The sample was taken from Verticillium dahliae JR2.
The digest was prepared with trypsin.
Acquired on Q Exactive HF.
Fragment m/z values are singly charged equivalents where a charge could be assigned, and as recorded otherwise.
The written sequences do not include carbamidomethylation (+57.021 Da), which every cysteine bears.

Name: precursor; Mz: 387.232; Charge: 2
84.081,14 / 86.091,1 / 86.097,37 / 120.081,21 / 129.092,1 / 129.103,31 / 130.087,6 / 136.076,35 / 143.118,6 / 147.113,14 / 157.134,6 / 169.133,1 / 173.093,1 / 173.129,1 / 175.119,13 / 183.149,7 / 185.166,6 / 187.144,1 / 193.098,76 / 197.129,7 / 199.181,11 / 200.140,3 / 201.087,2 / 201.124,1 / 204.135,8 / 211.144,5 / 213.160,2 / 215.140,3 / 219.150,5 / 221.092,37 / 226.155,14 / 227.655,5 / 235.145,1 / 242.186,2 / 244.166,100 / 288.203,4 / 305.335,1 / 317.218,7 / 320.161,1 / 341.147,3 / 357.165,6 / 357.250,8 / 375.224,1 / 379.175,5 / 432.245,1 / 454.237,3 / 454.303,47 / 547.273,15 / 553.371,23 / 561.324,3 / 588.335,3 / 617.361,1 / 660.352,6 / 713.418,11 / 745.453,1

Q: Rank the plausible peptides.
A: GYVPLPK
Confidence: near certain, 98%

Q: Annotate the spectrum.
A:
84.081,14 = K-NH3 immonium / 86.091,1 = unassigned / 86.097,37 = L/I immonium / 120.081,21 = unassigned / 129.092,1 = unassigned / 129.103,31 = y1-H2O+ / 130.087,6 = y1-NH3+ / 136.076,35 = Y immonium / 143.118,6 = unassigned / 147.113,14 = y1+ / 157.134,6 = unassigned / 169.133,1 = internal VP-CO / 173.093,1 = unassigned / 173.129,1 = unassigned / 175.119,13 = unassigned / 183.149,7 = internal PL-CO / 185.166,6 = unassigned / 187.144,1 = unassigned / 193.098,76 = a2+ / 197.129,7 = internal VP / 199.181,11 = unassigned / 200.140,3 = unassigned / 201.087,2 = unassigned / 201.124,1 = unassigned / 204.135,8 = unassigned / 211.144,5 = internal PL / 213.160,2 = unassigned / 215.140,3 = unassigned / 219.150,5 = unassigned / 221.092,37 = b2+ / 226.155,14 = y2-H2O+ / 227.655,5 = y4++ / 235.145,1 = unassigned / 242.186,2 = unassigned / 244.166,100 = y2+ / 288.203,4 = unassigned / 305.335,1 = unassigned / 317.218,7 = unassigned / 320.161,1 = b3+ / 341.147,3 = unassigned / 357.165,6 = unassigned / 357.250,8 = y3+ / 375.224,1 = unassigned / 379.175,5 = unassigned / 432.245,1 = unassigned / 454.237,3 = unassigned / 454.303,47 = y4+ / 547.273,15 = unassigned / 553.371,23 = y5+ / 561.324,3 = unassigned / 588.335,3 = unassigned / 617.361,1 = unassigned / 660.352,6 = unassigned / 713.418,11 = unassigned / 745.453,1 = unassigned

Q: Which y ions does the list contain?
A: y1, y2, y3, y4 and y5.

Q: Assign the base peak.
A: The peak at m/z 244.166 belongs to y2+, i.e. the last 2 residues (PK), charge 1+.